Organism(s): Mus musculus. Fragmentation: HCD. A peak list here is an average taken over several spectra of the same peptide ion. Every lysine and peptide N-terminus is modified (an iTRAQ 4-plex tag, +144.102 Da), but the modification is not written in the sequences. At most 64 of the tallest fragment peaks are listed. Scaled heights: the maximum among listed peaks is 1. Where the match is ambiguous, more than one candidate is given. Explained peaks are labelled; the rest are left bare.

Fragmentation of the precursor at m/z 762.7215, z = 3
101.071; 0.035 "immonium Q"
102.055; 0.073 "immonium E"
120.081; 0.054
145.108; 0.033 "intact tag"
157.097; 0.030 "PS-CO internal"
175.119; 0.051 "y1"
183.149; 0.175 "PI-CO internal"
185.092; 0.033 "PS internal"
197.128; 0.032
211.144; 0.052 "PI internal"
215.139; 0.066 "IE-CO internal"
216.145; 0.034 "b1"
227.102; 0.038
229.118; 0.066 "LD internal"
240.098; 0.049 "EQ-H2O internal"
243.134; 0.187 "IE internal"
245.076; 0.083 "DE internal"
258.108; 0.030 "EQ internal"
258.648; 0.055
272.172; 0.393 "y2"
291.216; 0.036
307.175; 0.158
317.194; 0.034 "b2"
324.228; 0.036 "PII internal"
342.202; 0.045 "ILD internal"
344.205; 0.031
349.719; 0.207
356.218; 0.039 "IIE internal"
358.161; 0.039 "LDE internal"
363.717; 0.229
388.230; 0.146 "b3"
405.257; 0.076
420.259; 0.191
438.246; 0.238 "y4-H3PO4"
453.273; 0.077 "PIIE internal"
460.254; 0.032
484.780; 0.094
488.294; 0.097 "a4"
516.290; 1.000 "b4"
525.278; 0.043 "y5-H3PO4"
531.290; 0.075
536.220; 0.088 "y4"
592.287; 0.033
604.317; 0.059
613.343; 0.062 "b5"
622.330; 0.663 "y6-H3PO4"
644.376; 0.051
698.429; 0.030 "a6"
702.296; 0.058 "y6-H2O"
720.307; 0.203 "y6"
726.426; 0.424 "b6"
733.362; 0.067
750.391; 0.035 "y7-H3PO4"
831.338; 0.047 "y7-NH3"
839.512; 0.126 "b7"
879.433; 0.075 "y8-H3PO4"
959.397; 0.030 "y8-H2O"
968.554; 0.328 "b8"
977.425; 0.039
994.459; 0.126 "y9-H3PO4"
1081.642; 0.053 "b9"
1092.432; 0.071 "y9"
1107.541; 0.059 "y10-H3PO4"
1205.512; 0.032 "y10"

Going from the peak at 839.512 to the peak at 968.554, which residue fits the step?
Taking the difference yields 129.042, in agreement with glutamate (E), residue mass 129.043.

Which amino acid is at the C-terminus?
Residue: arginine (R).

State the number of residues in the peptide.
Length: 19 residues.

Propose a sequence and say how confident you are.
ATAQPIIEILDEQPSPS(ph)PR 99%